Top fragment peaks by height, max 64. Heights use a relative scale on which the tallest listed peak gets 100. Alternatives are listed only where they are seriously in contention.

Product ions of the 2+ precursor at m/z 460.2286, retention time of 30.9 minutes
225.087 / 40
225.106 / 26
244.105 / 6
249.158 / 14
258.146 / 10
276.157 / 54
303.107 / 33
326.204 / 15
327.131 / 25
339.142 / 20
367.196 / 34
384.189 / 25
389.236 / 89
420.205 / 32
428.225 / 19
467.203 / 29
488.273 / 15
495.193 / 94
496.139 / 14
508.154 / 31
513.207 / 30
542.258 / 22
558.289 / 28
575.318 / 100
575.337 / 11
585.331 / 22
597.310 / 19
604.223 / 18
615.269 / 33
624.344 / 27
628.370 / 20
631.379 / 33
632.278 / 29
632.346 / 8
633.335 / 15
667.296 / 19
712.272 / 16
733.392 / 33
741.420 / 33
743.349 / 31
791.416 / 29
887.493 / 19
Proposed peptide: EGTGWLEK - very high
Chemical formula: C41H62N10O14
Calculated monoisotopic mass: 918.4447 Da
Precursor error: -2.2 ppm
Matched intensity: 34%
Bond coverage: 5 of 7
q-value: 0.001
Neutral mass: 918.443 Da
Order not shown by the fragments: E1-G2, E7-K8
Labelled peaks: 276.16 [y2]; 389.24 [y3]; 575.32 [y4]; 632.35 [y5]; 733.39 [y6]; 367.20 [y6^2]; 258.15 [y2-H2O]; 558.29 [y4-NH3]; 327.13 [b4-H2O]; 513.21 [b5-H2O]

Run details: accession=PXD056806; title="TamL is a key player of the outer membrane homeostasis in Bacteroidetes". The biological source of the sample is Flavobacterium johnsoniae. Enzyme used for proteolysis: trypsin. The instrument used was timsTOF Pro.